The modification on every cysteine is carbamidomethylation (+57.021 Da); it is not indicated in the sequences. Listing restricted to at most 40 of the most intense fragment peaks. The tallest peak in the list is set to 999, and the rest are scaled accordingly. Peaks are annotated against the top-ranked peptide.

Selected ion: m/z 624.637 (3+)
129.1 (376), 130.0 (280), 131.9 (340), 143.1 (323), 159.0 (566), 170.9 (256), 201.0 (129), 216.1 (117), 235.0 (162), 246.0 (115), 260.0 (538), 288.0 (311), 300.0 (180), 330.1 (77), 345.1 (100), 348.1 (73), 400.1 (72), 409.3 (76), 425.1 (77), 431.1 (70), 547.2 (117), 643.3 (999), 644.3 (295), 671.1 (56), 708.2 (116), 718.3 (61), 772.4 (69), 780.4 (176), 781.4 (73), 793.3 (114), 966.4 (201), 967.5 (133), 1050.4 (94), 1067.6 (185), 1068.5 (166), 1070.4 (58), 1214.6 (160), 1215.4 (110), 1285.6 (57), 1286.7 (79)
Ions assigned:
m/z 246.0: y(2)
m/z 409.3: y(3)
m/z 643.3: y(5)
m/z 780.4: y(6)
m/z 966.4: y(7)
m/z 1067.6: y(8)
m/z 1214.6: y(9)
m/z 1285.6: y(10)
m/z 708.2: y(11)++
m/z 793.3: y(13)++
m/z 288.0: b(2)
m/z 345.1: b(3)
m/z 547.2: b(9)++
m/z 1050.4: y(8)-NH3
m/z 260.0: a(2)
m/z 159.0: immonium W
m/z 644.3: y(5) iso1
m/z 781.4: y(6) iso1
m/z 967.5: y(7) iso1
Candidates:
#1 TWGIEAFTWHPHYAR: 99%
Modifications: none
Chemical formula: C90H118N24O21
From protein: Milk fat globule EGF and factor V/VIII domain-containing b (mfge8b, A0A2R8QFX4)
Protein positions: 344-358
Order not fixed by the main ion series: T1-W2, P11-H12, A14-R15

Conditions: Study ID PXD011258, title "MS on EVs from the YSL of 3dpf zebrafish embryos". The sample analysed here came from Danio rerio. The study characterises extracellular vesicles (exosomes) in zebrafish using CD63-pHluorin as a marker. EVs from cultured zebrafish fibroblasts were profiled first. Then EVs from dissociated 3 dpf embryos expressing CD63-pHluorin in the yolk syncytial layer were enriched by GFP-trap and compared with a background pull-down from non-expressing control embryos. Enzyme used for proteolysis: trypsin. MS/MS on LTQ Orbitrap, fragmentation by HCD. The fragment scans are low resolution (about ±0.5 m/z).